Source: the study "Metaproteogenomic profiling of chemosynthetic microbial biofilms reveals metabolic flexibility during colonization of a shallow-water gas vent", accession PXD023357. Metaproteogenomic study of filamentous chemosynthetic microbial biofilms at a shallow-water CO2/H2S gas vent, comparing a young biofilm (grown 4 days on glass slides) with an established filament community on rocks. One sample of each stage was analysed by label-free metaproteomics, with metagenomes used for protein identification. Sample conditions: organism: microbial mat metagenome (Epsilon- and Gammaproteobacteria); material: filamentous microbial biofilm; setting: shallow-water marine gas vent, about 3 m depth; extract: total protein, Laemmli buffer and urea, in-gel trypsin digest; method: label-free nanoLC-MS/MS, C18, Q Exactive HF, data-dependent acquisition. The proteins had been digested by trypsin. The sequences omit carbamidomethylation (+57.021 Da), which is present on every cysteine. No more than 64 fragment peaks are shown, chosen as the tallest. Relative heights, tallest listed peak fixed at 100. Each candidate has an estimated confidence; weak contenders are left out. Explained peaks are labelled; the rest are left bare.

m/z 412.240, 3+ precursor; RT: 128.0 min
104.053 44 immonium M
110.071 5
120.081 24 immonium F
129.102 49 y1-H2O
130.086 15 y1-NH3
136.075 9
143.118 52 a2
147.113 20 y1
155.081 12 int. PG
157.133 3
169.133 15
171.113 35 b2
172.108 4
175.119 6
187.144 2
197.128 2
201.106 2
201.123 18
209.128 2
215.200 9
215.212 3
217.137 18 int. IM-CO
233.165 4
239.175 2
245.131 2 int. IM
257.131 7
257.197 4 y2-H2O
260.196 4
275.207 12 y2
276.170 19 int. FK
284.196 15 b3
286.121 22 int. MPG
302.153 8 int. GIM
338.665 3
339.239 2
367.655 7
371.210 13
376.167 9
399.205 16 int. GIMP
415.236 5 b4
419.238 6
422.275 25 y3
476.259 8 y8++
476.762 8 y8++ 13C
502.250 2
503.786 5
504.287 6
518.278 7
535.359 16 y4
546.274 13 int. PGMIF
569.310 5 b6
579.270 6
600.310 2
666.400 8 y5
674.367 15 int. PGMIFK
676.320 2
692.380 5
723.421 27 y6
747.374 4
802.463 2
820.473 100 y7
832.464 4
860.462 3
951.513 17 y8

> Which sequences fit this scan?
IGIMPGMIFKK (very strong, 99%)

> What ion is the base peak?
Ion y7 is the peak at m/z 820.473: the last 7 residues (PGMIFKK), charge 1+.